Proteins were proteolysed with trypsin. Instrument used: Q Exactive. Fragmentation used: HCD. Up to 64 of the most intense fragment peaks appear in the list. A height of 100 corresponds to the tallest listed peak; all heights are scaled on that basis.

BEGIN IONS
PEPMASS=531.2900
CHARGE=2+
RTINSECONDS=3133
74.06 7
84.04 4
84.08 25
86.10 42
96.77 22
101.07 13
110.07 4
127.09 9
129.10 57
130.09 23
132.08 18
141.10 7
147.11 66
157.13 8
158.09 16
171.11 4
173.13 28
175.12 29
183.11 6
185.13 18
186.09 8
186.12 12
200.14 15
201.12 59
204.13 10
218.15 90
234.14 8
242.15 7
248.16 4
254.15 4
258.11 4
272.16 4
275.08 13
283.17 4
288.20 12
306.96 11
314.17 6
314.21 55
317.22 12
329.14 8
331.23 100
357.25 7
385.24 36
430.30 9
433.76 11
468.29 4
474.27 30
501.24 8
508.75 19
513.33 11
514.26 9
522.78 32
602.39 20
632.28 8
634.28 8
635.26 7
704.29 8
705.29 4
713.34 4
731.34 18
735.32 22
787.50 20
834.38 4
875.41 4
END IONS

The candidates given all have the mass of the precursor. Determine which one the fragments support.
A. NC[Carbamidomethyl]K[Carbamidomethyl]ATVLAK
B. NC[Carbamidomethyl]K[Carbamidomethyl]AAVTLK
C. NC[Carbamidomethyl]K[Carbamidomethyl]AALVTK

A
b and y ions matched in the spectrum: 10 for A, 5 for B and 6 for C.

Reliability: 90%
Assignments: 331.23 y3, 218.15 y2, 147.11 y1, 201.12 y2-NH3, 129.10 y1-H2O, 314.21 y3-NH3, 86.10 Imm-L/I, 385.24 y7-H2O++, 522.78 prec-NH3++, 474.27 y8++, 84.08 Imm-K-NH3, 130.09 y1-NH3, 602.39 y6, 787.50 y7, 731.34 b6, 185.13 int. LA, 200.14 y2-H2O, 275.08 b2, 430.30 y4, 157.13 int. LA-CO, 632.28 b5, 74.06 Imm-T, 713.34 b6-H2O, 254.15 int. ATV-H2O, 272.16 int. ATV